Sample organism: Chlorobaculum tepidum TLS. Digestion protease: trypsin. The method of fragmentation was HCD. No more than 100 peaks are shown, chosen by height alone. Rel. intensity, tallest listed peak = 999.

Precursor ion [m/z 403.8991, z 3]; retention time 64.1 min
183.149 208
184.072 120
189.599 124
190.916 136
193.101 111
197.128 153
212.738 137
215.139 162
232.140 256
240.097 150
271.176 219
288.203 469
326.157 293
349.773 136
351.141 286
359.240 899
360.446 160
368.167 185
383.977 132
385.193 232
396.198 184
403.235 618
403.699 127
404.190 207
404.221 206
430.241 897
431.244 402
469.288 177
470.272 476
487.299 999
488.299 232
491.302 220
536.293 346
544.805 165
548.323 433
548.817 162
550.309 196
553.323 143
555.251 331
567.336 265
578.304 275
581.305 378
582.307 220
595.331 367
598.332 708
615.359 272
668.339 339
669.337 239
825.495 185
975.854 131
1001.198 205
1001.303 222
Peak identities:
288.203  y2
359.240  y3
487.299  y4
615.359  y5
825.495  y7
491.302  y8^2
548.323  y9^2
385.193  b3
193.101  b3^2
595.331  b5
271.176  y2-17
469.288  y4-18
470.272  y4-17
598.332  y5-17
368.167  b3-17
578.304  b5-17
567.336  a5
488.299  y4+i
Putative peptide: NNRPLQQALR (very strong, 99%)
Modified residues: none | Molecular formula: C50H88N20O15 | Mass error: +1.4 ppm | Backbone bonds with an ion: 7 of 9 | Protein's organism: Chlorobaculum tepidum | Measured neutral mass: 1208.675 Da | Order not fixed by the main ion series: P4-L5, L9-R10